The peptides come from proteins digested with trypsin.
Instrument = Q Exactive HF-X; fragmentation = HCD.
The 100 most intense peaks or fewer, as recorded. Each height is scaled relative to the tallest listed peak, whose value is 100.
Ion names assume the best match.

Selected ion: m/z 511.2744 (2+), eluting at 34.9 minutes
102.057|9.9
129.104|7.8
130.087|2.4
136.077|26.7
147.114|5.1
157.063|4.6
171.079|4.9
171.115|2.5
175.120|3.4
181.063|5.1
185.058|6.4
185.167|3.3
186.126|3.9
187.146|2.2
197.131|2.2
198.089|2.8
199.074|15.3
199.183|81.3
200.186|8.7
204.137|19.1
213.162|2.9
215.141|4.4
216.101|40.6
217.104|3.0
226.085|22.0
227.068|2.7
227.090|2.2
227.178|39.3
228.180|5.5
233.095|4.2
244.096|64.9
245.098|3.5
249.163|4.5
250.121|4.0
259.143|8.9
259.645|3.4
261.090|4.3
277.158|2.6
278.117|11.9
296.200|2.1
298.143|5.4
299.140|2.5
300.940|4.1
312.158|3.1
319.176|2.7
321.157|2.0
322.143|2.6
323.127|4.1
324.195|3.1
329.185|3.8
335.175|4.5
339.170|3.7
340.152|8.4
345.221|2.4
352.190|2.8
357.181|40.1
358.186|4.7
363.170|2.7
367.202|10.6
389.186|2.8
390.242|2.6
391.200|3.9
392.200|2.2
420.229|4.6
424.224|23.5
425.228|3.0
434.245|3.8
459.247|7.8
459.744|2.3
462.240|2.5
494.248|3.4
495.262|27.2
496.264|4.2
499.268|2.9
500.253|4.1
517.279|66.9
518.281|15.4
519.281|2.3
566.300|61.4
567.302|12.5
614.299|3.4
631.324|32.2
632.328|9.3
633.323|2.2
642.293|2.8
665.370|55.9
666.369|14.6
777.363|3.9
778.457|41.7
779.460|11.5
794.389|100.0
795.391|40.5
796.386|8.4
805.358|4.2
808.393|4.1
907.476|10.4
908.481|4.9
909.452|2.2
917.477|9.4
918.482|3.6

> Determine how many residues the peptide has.
A total of 10 residues.

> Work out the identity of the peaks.
147.11 (y1 +K) | 204.14 (y2 +G) | 367.20 (y3 +Y) | 424.22 (y4 +G) | 495.26 (y5 +A) | 566.30 (y6 +A) | 665.37 (y7 +V) | 778.46 (y8 +L) | 244.10 (b2 +NE) | 357.18 (b3 +L) | 129.10 (y1-H2O) | 130.09 (y1-NH3) | 186.13 (y2-H2O) | 226.09 (b2-H2O) | 227.07 (b2-NH3) | 339.17 (b3-H2O) | 340.15 (b3-NH3) | 216.10 (a2) | 329.19 (a3) | 171.12 (internal-VA) | 185.17 (internal-LV-CO) | 213.16 (internal-LV) | 278.12 (internal-GYG) | 363.17 (internal-AAGY) | 102.06 (immonium E) | 136.08 (immonium Y) | 217.10 (a2 iso1) | 227.09 (b2-H2O iso1) | 245.10 (b2 iso1) | 358.19 (b3 iso1) | 425.23 (y4 iso1) | 496.26 (y5 iso1) | 567.30 (y6 iso1) | 666.37 (y7 iso1) | 779.46 (y8 iso1)

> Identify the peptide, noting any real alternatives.
NELVAAGYGK - firm, 99%
Likely co-fragmented peptide: IIYNPTSGR [z=2] - 175.12 (y1) | 227.18 (b2) | 319.18 (y3) | 390.24 (b3) | 517.28 (y5) | 631.32 (y6) | 794.39 (y7) | 907.48 (y8)